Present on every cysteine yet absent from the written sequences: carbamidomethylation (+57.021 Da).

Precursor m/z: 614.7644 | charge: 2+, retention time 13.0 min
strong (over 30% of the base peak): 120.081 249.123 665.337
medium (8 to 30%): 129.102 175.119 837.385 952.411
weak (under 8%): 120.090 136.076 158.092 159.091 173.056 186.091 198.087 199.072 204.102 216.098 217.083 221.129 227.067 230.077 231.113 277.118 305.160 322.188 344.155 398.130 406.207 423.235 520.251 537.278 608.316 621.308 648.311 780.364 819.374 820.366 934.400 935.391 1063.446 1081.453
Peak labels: 120.08 [F immonium], 158.09 [y1-NH3], 173.06 [int. DG], 175.12 [y1], 198.09 [int. NT-H2O], 216.10 [int. NT], 230.08 [int. GDG], 249.12 [a2], 277.12 [b2], 305.16 [y2-NH3], 322.19 [y2], 344.16 [int. GANT], 406.21 [y3-NH3], 423.24 [y3], 520.25 [y4-NH3], 537.28 [y4], 608.32 [y5], 648.31 [y6-NH3], 665.34 [y6], 780.36 [y7], 819.37 [y8-H2O], 820.37 [y8-NH3], 837.39 [y8], 934.40 [y9-H2O], 935.39 [y9-NH3], 952.41 [y9], 1063.45 [y10-H2O], 1081.45 [y10]
Ranking:
  FEDGDGANTFR | very strong, 99%
PTMs: none | Molecular formula: C52H73N15O20 | Calculated mass: 1227.5156 Da | Mass error: -1.1 ppm | Share of listed intensity explained: 89% | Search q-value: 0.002 | Precursor neutral mass: 1227.514 Da | Order taken from the database: none

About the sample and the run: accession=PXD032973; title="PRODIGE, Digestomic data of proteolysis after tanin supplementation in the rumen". The biological material was derived from Medicago x varia. No digest: the peptides were measured without adding a protease.